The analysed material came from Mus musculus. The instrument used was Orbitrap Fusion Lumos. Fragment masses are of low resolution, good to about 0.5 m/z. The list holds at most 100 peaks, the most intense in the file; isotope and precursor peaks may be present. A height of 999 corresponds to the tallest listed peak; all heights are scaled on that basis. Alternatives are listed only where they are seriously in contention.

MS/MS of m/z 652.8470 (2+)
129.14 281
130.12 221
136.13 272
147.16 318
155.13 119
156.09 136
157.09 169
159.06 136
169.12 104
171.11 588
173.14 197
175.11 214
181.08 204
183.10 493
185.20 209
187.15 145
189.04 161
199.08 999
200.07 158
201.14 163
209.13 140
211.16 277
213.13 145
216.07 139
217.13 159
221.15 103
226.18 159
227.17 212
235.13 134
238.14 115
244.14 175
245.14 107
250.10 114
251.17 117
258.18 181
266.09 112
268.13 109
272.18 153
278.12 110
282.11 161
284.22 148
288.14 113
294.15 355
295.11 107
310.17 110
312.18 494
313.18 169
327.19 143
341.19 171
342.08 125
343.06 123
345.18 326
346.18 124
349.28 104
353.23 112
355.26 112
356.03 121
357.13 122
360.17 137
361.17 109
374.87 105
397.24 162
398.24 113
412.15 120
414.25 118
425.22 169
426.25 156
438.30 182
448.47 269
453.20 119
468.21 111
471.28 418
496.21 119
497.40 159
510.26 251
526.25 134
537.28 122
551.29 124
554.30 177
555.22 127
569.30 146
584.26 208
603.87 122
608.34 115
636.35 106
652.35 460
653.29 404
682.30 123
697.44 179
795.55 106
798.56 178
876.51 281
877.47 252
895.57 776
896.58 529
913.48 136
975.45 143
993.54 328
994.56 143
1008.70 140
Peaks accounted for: 147.16 -> y1 +K | 345.18 -> y3 +PT | 569.30 -> y5 +GS[Phospho] | 682.30 -> y6 +I | 993.54 -> y9 +PTI | 497.40 -> y9^2 | 199.08 -> b2 +TP | 312.18 -> b3 +L | 510.26 -> b5 +PT | 327.19 -> y3-H2O | 414.25 -> y4-H3PO4 | 471.28 -> y5-H3PO4 | 584.26 -> y6-H3PO4 | 697.44 -> y7-H3PO4 | 895.57 -> y9-H3PO4 | 975.45 -> y9-H2O | 181.08 -> b2-H2O | 294.15 -> b3-H2O | 171.11 -> a2 | 284.22 -> a3 | 603.87 -> precursor-H3PO4^2 | 994.56 -> y9 iso1
Call: TPLPTIIGS[Phospho]PTK - 0.75; or TPLPTIIGSPT[Phospho]K - 0.25
Positional isomers that this scan does not fully resolve.
Protein match: Serine/threonine-protein kinase ULK2 (Ulk2, Q9QY01)
Taxon: Mus musculus